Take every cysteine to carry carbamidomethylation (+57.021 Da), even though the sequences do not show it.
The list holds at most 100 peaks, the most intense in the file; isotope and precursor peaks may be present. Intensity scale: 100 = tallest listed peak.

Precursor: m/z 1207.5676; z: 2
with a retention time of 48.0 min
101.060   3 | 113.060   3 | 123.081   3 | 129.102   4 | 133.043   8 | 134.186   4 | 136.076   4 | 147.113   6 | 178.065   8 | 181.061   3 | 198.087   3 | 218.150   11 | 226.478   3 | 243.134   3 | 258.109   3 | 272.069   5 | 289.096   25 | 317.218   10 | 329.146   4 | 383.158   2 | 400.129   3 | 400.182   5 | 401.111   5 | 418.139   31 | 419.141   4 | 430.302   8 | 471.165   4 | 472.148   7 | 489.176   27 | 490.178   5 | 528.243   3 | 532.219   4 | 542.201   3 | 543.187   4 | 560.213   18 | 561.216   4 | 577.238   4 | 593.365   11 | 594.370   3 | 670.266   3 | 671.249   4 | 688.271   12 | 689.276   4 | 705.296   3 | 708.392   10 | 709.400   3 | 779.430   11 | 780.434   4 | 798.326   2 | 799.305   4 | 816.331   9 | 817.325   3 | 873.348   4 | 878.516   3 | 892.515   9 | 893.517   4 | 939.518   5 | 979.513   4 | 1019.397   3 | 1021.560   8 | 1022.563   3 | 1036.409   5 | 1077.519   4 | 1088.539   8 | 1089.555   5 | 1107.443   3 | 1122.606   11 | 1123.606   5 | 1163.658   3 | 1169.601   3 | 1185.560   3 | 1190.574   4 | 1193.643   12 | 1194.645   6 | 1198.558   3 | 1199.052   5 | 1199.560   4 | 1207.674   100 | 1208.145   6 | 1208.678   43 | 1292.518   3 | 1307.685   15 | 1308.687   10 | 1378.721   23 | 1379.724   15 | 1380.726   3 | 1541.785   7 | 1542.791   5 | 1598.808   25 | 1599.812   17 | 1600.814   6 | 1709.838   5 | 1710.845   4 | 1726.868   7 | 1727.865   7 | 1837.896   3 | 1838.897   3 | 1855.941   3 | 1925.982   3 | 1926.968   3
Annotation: 147.113 is y1 | 218.150 is y2 | 317.218 is y3 | 430.302 is y4 | 593.365 is y5 | 708.392 is y6 | 779.430 is y7 | 892.515 is y8 | 1021.560 is y9 | 1122.606 is y10 | 1193.643 is y11 | 1307.685 is y12 | 1378.721 is y13 | 1541.785 is y14 | 1598.808 is y15 | 1726.868 is y16 | 289.096 is b2 | 418.139 is b3 | 489.176 is b4 | 560.213 is b5 | 688.271 is b6 | 816.331 is b7 | 873.348 is b8 | 1036.409 is b9 | 1107.443 is b10 | 129.102 is y1-H2O | 1709.838 is y16-NH3 | 1837.896 is y17-NH3 | 272.069 is b2-NH3 | 400.129 is b3-H2O | 401.111 is b3-NH3 | 471.165 is b4-H2O | 472.148 is b4-NH3 | 542.201 is b5-H2O | 543.187 is b5-NH3 | 670.266 is b6-H2O | 671.249 is b6-NH3 | 798.326 is b7-H2O | 799.305 is b7-NH3 | 1019.397 is b9-NH3 | 133.043 is a1 | 532.219 is a5 | 1198.558 is precursor-H2O²⁺ | 1199.052 is precursor-NH3²⁺ | 243.134 is int(EL) | 258.109 is int(QE) | 329.146 is int(QEA) | 400.182 is int(QEAA) | 136.076 is imm(Y) | 419.141 is b3 iso1 | 490.178 is b4 iso1 | 561.216 is b5 iso1 | 594.370 is y5 iso1 | 689.276 is b6 iso1 | 709.400 is y6 iso1 | 780.434 is y7 iso1 | 893.517 is y8 iso1 | 1022.563 is y9 iso1 | 1123.606 is y10 iso1 | 1194.645 is y11 iso1 | 1199.560 is precursor-NH3²⁺ iso1 | 1308.687 is y12 iso1 | 1379.724 is y13 iso1 | 1380.726 is y13 iso2 | 1542.791 is y14 iso1 | 1599.812 is y15 iso1 | 1600.814 is y15 iso2 | 1710.845 is y16-NH3 iso1 | 1727.865 is y16 iso1 | 1838.897 is y17-NH3 iso1
Best match: CQEAAQQGYANATELADYLVAK (0.99)
Mods: only the fixed ones
Chemical formula: C103H160N28O37S
Error: -0.6 ppm
Cleavages seen: 20 of 21
Measured neutral mass: 2413.121 Da

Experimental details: Peptides were produced with trypsin as the protease. Acquired on Orbitrap Exploris 480 with HCD.